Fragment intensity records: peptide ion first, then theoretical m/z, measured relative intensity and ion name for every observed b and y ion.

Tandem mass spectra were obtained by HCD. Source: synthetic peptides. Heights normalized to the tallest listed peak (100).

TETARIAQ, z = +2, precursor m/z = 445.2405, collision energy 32
147.0764	13	y1
218.1135	6	y2
231.0975	20	b2
487.2987	5	y4
558.3358	16	y5
559.2834	4	b5
659.3835	100	y6
672.3675	2	b6
743.4046	4	b7
788.4261	11	y7

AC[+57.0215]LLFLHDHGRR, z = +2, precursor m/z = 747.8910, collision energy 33
175.1190	79	y1
232.0750	40	b2
345.1591	40	b3
458.2432	22	b4
519.2730	8	y8++
525.3004	100	y4
575.8151	6	y9++
605.3116	16	b5
640.3274	6	y5
718.3956	8	b6
855.4545	7	b7
890.4703	8	y7
970.4815	50	b8
1037.5388	5	y8
1107.5404	7	b9
1320.6630	18	b11

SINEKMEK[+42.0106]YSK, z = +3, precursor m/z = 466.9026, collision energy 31
147.1128	17	y1
199.1077	1	y3++
201.1234	23	b2
234.1448	25	y2
397.2082	20	y3
414.2020	1	y6++
478.2495	33	y7++
542.7708	16	y8++
567.3137	22	y4
583.2816	1	b9++
599.7922	100	y9++
656.3343	4	y10++
696.3563	33	y5
827.3968	81	y6
955.4918	39	y7
1084.5343	3	y8

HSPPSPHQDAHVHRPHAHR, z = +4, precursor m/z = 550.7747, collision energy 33
175.1190	17	y1
225.0982	61	b2
370.6774	2	b7++
455.7470	4	y7++
505.2812	2	y8++
506.2358	4	b5
533.2700	10	y13+++
565.6210	24	y14+++
573.8107	4	y9++
594.6317	2	y15+++
596.2681	2	b11++
609.3292	23	y10++
617.3267	10	y5
626.9825	21	y16+++
659.3335	100	y17+++
666.8427	26	y11++
688.3442	8	y18+++
730.8719	31	y12++
799.4014	11	y13++
847.9278	23	y14++
891.4438	8	y15++
939.9702	23	y16++

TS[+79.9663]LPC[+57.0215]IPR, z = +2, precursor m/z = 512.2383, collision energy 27
269.0533	2	b2
272.1717	9	y2
321.6732	57	y5++
378.2153	2	y6++
382.1374	1	b3
385.2558	3	y3
545.2864	8	y4
642.3392	100	y5
755.4233	4	y6

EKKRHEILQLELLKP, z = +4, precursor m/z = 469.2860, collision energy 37
116.0706	22	y1
227.1381	5	b5+++
235.6705	3	y4++
244.1656	65	y2
258.1448	3	b2
340.2036	4	b5++
345.5417	3	b8+++
357.2496	15	y3
388.2279	4	b9+++
404.7249	10	b6++
461.2669	65	b7++
470.3337	29	y4
517.8089	100	b8++
542.3409	4	b4
581.8382	94	b9++
599.3763	18	y5
638.3802	24	b10++
679.3998	6	b5
702.9016	7	b11++
712.4603	3	y6
808.4424	13	b6
921.5265	11	b7
1034.6106	8	b8
1162.6691	2	b9

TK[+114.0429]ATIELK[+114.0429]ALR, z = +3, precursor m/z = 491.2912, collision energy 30
175.1190	32	y1
288.2030	29	y2
301.1927	22	y4++
344.1928	14	b2
357.7347	35	y5++
359.2401	92	y3
379.7058	4	b6++
415.2299	11	b3
478.7980	5	y7++
516.2776	28	b4
557.3168	5	b8++
564.8404	4	y9++
601.3780	100	y4
629.3617	45	b5
714.4621	51	y5
758.4043	38	b6
843.5047	38	y6
871.4883	15	b7
956.5887	5	y7

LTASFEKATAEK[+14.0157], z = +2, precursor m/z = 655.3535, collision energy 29
161.1284	15	y1
215.1390	25	b2
286.1761	1	b3
290.1711	4	y2
361.2082	4	y3
373.2082	8	b4
462.2558	11	y4
469.2531	9	y8++
512.7691	43	y9++
520.2766	1	b5
533.2930	21	y5
548.2877	100	y10++
598.8115	95	y11++
649.3192	2	b6
661.3879	30	y6
777.4141	1	b7
790.4305	33	y7
848.4512	5	b8
937.4989	35	y8
1020.5360	1	b10
1024.5310	40	y9
1095.5681	51	y10
1149.5786	6	b11
1196.6157	7	y11

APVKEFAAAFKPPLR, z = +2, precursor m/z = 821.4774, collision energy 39
169.0972	68	b2
175.1190	100	y1
268.1656	13	b3
288.2030	5	y2
372.2080	5	b7++
396.2605	4	b4
482.3085	78	y4
525.3031	6	b5
610.4035	16	y5
672.3715	5	b6
757.4719	31	y6
814.4457	11	b8
828.5090	25	y7
899.5461	37	y8
970.5833	41	y9
1117.6517	50	y10
1246.6942	41	y11
1374.7892	31	y12
1473.8577	8	y13

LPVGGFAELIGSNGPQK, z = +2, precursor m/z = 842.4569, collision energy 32
147.1128	31	y1
211.1441	87	b2
310.2125	19	b3
367.2340	18	b4
372.2242	18	y3
424.2554	13	b5
429.2456	47	y4
557.2986	10	y11++
571.3239	8	b6
630.3206	18	y6
642.3610	8	b7
659.3435	15	y13++
687.3420	100	y7
771.4036	29	b8
785.9149	39	y16++
800.4261	47	y8
884.4876	16	b9
997.5717	13	b10
1042.5527	29	y10
1113.5898	44	y11
1255.6681	37	b13
1260.6583	13	y12
1317.6797	16	y13
1374.7012	68	y14
1473.7697	23	y15
1570.8224	8	y16

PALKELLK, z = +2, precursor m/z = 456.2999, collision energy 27
147.1128	53	y1
169.0972	67	b2
260.1969	13	y2
282.1812	18	b3
326.7050	2	b6++
372.2549	5	y6++
373.2809	12	y3
383.2471	7	b7++
407.7735	30	y7++
410.2762	10	b4
502.3235	16	y4
539.3188	12	b5
630.4185	35	y5
652.4028	28	b6
743.5026	100	y6
765.4869	49	b7
814.5397	81	y7